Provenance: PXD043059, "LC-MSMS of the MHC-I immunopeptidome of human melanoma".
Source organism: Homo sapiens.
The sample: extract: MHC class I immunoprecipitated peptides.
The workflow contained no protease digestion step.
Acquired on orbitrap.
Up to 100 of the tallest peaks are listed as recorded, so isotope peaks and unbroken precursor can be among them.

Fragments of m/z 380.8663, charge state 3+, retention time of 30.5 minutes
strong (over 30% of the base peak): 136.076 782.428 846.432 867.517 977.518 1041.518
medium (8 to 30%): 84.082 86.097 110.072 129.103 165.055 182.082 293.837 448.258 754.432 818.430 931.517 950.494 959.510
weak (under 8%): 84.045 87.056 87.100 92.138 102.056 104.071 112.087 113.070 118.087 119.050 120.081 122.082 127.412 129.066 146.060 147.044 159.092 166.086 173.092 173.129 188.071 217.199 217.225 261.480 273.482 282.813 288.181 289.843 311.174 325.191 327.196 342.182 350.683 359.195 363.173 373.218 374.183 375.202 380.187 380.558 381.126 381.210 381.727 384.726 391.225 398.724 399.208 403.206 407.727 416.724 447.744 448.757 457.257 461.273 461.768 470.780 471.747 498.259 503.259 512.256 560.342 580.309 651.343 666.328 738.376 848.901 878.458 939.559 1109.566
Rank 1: VM(+15.99)RSARELY
Match confidence: 99%
Alternatives: none close
Modified residues: oxidation on M2
Formula: C48H81N15O15S
Precursor error: +1.2 ppm
Intensity explained: 60%
Bonds covered: 8 of 8
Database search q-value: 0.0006
Protein match: Immediate early response gene 2 protein (IER2, Q9BTL4)
Residues: 39-47
Organism: Homo sapiens
Precursor neutral mass: 1139.577 Da
Residues the ladder does not order: none
Peak annotations: y8-CH4SO at 977.518, y8 at 1041.518, b7 at 846.432, immonium Y at 136.076, b7-CH4SO at 782.428, immonium L/I at 86.097, b8 at 959.510, a8 at 931.517, y1 at 182.082, a7 at 818.430, y7++ at 447.744, immonium E-H2O at 84.045, immonium E at 102.056, b6++ at 359.195, y8-H2O++ at 512.256, b8-NH3++ at 471.747, y6 at 738.376, b6-NH3++ at 350.683, y5 at 651.343, y4 at 580.309, b3 at 403.206, immonium R-NH3 at 112.087, immonium L/I isotope at 87.100